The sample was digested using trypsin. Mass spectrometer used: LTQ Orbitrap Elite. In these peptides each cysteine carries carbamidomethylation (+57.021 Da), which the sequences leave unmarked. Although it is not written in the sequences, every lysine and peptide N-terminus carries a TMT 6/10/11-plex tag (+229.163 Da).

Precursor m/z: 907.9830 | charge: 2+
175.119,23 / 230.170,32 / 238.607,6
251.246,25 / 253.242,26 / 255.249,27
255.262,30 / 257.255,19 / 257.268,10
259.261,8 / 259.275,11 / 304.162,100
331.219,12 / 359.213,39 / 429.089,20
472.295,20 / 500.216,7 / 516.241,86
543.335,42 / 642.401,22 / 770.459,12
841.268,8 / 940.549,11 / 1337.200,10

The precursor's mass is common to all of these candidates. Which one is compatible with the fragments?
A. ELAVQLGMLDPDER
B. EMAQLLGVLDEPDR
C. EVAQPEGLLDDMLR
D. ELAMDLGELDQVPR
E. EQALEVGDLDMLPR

Selected: A, ELAVQLGMLDPDER.

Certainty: near certain, 99%
Peak assignments:
y1	175.12
tag ion	230.17
y2	304.16
a1	331.22
b1	359.21
b2	472.30
y4	516.24
b3	543.34
b4	642.40
b5	770.46